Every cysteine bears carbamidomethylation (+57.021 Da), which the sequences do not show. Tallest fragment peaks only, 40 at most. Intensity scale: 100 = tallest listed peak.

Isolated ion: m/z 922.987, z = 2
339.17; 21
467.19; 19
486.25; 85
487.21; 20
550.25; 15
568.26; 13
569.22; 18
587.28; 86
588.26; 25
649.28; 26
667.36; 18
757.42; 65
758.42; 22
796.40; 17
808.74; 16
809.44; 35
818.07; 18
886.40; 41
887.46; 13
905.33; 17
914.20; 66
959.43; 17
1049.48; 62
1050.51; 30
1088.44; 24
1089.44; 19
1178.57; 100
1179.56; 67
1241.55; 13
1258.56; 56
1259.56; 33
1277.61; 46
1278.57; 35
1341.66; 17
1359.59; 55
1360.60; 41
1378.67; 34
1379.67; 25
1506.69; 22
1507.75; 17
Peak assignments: y4 486.25, y5 +T 587.28, y7 +GI 757.42, y8 +E 886.40, y9 +Y 1049.48, y10 +E 1178.57, y11 +V 1277.61, y12 +T 1378.67, y13 +Q 1506.69, y14^2 +Q 818.07, b3 +PLQ 339.17, b4 +Q 467.19, b5 +T 568.26, b6 +V 667.36, b7 +E 796.40, b8 +Y 959.43, b9 +E 1088.44, b11 +GI 1258.56, b12 +T 1359.59, y5-H2O 569.22, b5-H2O 550.25, b6-H2O 649.28, b11-NH3 1241.55, b12-H2O 1341.66, precursor-H2O^2 914.20, y4 M+1 487.21, y5 M+1 588.26, y7 M+1 758.42, y8 M+1 887.46, y9 M+1 1050.51, b9 M+1 1089.44, y10 M+1 1179.56, b11 M+1 1259.56, y11 M+1 1278.57, b12 M+1 1360.60, y12 M+1 1379.67, y13 M+1 1507.75
ID: PLQQTVEYEGITPELK
Estimated probability: 0.99
PTMs: none
Theoretical neutral mass: 1843.9567 Da
Explained intensity: 95%
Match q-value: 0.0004
Observed mass: 1843.959 Da
Order not fixed by the main ion series: P1-L2, G10-I11, P13-K16

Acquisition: Conditions of this sample: run type: standard; material: synthetic tryptic peptide pool. The measurements used Orbitrap Fusion ETD as the mass spectrometer and CID for fragmentation. The fragment scans are low resolution (about ±0.5 m/z). The peptides are synthetic standards.